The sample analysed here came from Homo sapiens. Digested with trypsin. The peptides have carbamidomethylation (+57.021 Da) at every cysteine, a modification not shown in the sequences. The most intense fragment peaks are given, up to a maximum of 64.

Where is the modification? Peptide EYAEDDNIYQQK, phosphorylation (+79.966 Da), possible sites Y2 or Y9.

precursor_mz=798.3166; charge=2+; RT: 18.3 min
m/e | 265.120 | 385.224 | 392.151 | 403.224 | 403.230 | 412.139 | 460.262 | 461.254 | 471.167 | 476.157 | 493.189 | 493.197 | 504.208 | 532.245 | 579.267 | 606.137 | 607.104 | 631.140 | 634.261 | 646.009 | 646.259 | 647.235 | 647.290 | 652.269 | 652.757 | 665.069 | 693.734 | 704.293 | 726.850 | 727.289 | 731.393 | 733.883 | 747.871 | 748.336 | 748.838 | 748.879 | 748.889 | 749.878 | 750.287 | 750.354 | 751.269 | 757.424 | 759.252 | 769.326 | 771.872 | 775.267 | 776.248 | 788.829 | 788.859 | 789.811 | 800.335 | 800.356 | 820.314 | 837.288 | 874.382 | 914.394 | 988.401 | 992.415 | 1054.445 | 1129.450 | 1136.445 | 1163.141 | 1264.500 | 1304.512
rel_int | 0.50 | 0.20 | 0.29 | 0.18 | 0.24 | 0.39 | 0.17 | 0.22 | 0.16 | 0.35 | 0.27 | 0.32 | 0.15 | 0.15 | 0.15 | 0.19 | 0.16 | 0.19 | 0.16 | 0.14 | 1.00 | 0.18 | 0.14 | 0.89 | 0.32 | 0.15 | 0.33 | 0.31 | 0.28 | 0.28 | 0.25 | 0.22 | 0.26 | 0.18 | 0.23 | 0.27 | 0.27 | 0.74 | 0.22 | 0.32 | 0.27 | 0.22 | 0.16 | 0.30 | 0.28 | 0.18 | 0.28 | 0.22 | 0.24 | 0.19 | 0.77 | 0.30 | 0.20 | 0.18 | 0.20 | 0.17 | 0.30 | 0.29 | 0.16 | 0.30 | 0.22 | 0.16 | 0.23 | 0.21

Agreement with y4 at 646.259, y10 2+ at 652.269 and y7 at 988.401 is found for Y9 but not for Y2. The site is Y9, and the peptide is written EYAEDDNIY[Phospho]QQK.

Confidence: 99%
Ion assignments:
  265.120 a2
  403.230 y3
  471.167 int(NIY[Phospho])
  493.189 b4
  646.259 y4
  652.269 y10 2+
  789.811 precursor-NH3 2+
  837.288 b7
  988.401 y7